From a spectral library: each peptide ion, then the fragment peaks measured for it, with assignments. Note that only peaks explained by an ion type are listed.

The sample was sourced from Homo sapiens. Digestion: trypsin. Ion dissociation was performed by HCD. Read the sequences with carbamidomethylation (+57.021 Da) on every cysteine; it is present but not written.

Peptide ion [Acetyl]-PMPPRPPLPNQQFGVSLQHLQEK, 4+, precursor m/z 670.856
112.08;100 a1
804.10;89 y21³⁺
243.12;59 a2
982.53;34 y8
271.11;28 b2
1138.62;27 y10
654.36;20 y5
603.58;18 y21⁴⁺ 13C
120.08;15 Imm-F
1285.70;14 y11
603.33;14 y21⁴⁺
658.40;14 PPRPPL internal
772.09;13 y20³⁺ 13C
782.42;13 y6
491.77;12 y8²⁺
499.28;12 y4-H2O
147.11;11 y1
129.10;10 y1-H2O
698.37;10 b12²⁺
253.10;10 b2-H2O
877.46;9 y15²⁺ 13C
895.50;9 y7
771.75;8 y20³⁺
404.22;8 y3
876.96;8 y15²⁺
517.30;7 y4
1157.12;7 y20²⁺
1108.61;7 y19²⁺
464.76;6 b8²⁺
ID confidence: firm, 99%